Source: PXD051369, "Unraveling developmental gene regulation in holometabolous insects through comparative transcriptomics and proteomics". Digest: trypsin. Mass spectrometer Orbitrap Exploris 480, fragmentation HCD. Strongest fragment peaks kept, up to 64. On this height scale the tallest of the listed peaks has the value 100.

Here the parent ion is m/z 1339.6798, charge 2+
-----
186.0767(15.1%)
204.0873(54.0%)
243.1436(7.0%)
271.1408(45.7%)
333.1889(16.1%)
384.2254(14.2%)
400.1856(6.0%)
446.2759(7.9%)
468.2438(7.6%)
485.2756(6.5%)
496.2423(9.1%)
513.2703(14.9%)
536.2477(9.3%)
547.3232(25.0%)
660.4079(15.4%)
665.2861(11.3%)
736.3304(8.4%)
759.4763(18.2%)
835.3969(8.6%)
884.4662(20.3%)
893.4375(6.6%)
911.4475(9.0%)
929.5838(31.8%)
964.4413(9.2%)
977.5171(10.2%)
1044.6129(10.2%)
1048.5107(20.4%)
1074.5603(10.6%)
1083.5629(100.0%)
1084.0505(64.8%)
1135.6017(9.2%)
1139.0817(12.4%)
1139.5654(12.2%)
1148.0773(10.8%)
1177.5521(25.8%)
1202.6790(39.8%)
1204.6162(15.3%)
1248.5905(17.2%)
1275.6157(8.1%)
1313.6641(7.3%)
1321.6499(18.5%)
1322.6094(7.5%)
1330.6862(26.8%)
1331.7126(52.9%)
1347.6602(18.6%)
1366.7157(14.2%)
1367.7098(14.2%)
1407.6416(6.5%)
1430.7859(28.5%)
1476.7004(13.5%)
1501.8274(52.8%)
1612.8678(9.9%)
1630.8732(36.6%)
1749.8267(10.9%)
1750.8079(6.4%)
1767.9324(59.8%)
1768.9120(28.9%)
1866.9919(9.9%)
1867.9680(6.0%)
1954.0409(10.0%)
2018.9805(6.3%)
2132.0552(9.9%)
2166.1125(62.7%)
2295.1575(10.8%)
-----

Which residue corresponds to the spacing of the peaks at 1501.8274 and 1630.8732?
Difference 129.0458, in line with glutamate (E) (residue mass 129.0426).

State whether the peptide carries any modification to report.
No.

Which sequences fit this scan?
GNVLEPDSVHEAVEGTDAVVITLGTR [probable, 90%]

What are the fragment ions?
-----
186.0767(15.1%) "none"
204.0873(54.0%) "none"
243.1436(7.0%) "a3"
271.1408(45.7%) "b3"
333.1889(16.1%) "y3"
384.2254(14.2%) "b4"
400.1856(6.0%) "none"
446.2759(7.9%) "y4"
468.2438(7.6%) "none"
485.2756(6.5%) "a5"
496.2423(9.1%) "b5-NH3"
513.2703(14.9%) "b5"
536.2477(9.3%) "int(PDSVH)"
547.3232(25.0%) "y5"
660.4079(15.4%) "y6"
665.2861(11.3%) "none"
736.3304(8.4%) "none"
759.4763(18.2%) "y7"
835.3969(8.6%) "none"
884.4662(20.3%) "y17 2+"
893.4375(6.6%) "b9-H2O"
911.4475(9.0%) "b9"
929.5838(31.8%) "y9"
964.4413(9.2%) "none"
977.5171(10.2%) "y19 2+"
1044.6129(10.2%) "y10"
1048.5107(20.4%) "b10"
1074.5603(10.6%) "y21-H2O 2+"
1083.5629(100.0%) "y21 2+"
1084.0505(64.8%) "none"
1135.6017(9.2%) "none"
1139.0817(12.4%) "y22-H2O 2+"
1139.5654(12.2%) "y22-NH3 2+"
1148.0773(10.8%) "y22 2+"
1177.5521(25.8%) "b11"
1202.6790(39.8%) "y12"
1204.6162(15.3%) "y23 2+"
1248.5905(17.2%) "b12"
1275.6157(8.1%) "none"
1313.6641(7.3%) "none"
1321.6499(18.5%) "none"
1322.6094(7.5%) "none"
1330.6862(26.8%) "precursor-H2O 2+"
1331.7126(52.9%) "y13"
1347.6602(18.6%) "b13"
1366.7157(14.2%) "none"
1367.7098(14.2%) "none"
1407.6416(6.5%) "none"
1430.7859(28.5%) "y14"
1476.7004(13.5%) "b14"
1501.8274(52.8%) "y15"
1612.8678(9.9%) "y16-H2O"
1630.8732(36.6%) "y16"
1749.8267(10.9%) "none"
1750.8079(6.4%) "none"
1767.9324(59.8%) "y17"
1768.9120(28.9%) "none"
1866.9919(9.9%) "y18"
1867.9680(6.0%) "none"
1954.0409(10.0%) "y19"
2018.9805(6.3%) "b20"
2132.0552(9.9%) "b21"
2166.1125(62.7%) "y21"
2295.1575(10.8%) "y22"
-----

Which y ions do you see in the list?
y3, y4, y5, y6, y7, y9, y10, y12, y13, y14, y15, y16, y17, y18, y19, y21, y22 and y23.

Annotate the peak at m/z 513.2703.
Ion: b5. m/z: 513.2703. Corresponds to the first 5 residues (GNVLE), charge 1+.

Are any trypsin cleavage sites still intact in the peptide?
No site was missed.

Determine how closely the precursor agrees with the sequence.
Calculation gives m/z 1339.6852, hence an error of -4.0 ppm.